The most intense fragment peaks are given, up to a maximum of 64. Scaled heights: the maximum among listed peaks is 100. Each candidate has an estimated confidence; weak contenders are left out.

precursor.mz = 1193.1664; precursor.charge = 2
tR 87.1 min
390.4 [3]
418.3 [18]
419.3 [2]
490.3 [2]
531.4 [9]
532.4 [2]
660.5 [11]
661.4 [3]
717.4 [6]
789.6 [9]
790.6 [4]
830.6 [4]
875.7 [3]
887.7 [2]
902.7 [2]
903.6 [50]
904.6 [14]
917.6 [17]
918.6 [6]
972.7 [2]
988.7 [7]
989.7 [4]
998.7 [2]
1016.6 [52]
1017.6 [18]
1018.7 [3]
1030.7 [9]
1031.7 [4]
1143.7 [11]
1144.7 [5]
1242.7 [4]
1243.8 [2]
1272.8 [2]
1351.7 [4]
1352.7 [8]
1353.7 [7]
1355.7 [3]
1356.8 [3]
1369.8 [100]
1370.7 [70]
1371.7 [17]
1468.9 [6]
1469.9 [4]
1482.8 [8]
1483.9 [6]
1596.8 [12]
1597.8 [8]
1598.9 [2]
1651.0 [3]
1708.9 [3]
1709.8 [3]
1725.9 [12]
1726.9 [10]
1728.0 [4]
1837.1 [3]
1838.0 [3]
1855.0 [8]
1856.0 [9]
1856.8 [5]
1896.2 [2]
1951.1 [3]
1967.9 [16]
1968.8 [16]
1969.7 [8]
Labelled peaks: 490.3 -> y(4); 717.4 -> y(6); 830.6 -> y(7); 917.6 -> y(8); 1030.7 -> y(9); 1143.7 -> y(10); 1272.8 -> y(11); 1369.8 -> y(12); 1482.8 -> y(13); 1596.8 -> y(14); 1725.9 -> y(15); 1855.0 -> y(16); 418.3 -> b(1); 531.4 -> b(2); 660.5 -> b(3); 789.6 -> b(4); 903.6 -> b(5); 1016.6 -> b(6); 1242.7 -> b(8); 1355.7 -> b(9); 1468.9 -> b(10); 1896.2 -> b(14); 1351.7 -> y(12)-H2O; 1352.7 -> y(12)-NH3; 1708.9 -> y(15)-NH3; 1837.1 -> y(16)-H2O; 1838.0 -> y(16)-NH3; 1951.1 -> y(17)-NH3; 998.7 -> b(6)-H2O; 1651.0 -> b(12)-H2O; 390.4 -> a(1); 988.7 -> a(6); 419.3 -> b(1) 13C; 532.4 -> b(2) 13C; 661.4 -> b(3) 13C; 790.6 -> b(4) 13C; 904.6 -> b(5) 13C; 918.6 -> y(8) 13C; 1017.6 -> b(6) 13C; 1031.7 -> y(9) 13C; 1144.7 -> y(10) 13C; 1243.8 -> b(8) 13C; 1353.7 -> y(12)-NH3 13C; 1356.8 -> b(9) 13C; 1370.7 -> y(12) 13C; 1469.9 -> b(10) 13C; 1483.9 -> y(13) 13C; 1597.8 -> y(14) 13C; 1709.8 -> y(15)-NH3 13C; 1726.9 -> y(15) 13C; 1856.0 -> y(16) 13C
Possible sequences: {"[+304.2054]-IIEENIPELLSLNLSNNR": 0.99}
Mods: an iTRAQ 8-plex tag on the N-terminus | Share of listed intensity explained: 87% | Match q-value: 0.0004 | Measured neutral mass: 2384.318 Da

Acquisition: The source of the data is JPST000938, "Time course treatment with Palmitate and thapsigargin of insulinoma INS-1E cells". This sample is of Rattus rattus origin. Experimental condition: material: INS-1E insulinoma cells; strain: INS-1E. The digest was prepared with trypsin. Mass spectrometer LTQ Orbitrap Velos, fragmentation CID. Low-resolution MS/MS; allow 0.5 m/z on fragment masses.